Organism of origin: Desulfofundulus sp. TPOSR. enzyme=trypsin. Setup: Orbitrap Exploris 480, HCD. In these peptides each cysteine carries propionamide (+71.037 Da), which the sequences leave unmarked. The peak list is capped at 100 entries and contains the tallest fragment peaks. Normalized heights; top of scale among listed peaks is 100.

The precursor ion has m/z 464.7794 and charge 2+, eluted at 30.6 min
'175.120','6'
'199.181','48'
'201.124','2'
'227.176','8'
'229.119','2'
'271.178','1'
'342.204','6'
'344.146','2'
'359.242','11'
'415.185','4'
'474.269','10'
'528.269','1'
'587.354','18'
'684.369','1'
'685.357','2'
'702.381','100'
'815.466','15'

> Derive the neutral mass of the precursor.
Result 927.544 Da; calc: (m/z − 1.00728) × 2.

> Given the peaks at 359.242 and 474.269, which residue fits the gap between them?
Measured gap 115.027 versus residue mass 115.027: a match to aspartate (D).

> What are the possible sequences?
LIDLDAIR (firm, 99%)

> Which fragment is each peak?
{"175.120": "y(1)", "199.181": "a(2)", "201.124": "ID-CO internal", "227.176": "b(2)", "229.119": "ID internal", "271.178": "y(2)-NH3", "342.204": "b(3)", "344.146": "DLD internal", "359.242": "y(3)", "415.185": "DLDA internal", "474.269": "y(4)", "587.354": "y(5)", "684.369": "y(6)-H2O", "685.357": "y(6)-NH3", "702.381": "y(6)", "815.466": "y(7)"}

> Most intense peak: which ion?
The ion y(6) gives the peak at m/z 702.381; it corresponds to the last 6 residues (DLDAIR), charge 1+.

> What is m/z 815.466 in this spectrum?
The peak at m/z 815.466 is the ion y(7), which here means the last 7 residues (IDLDAIR), charge 1+.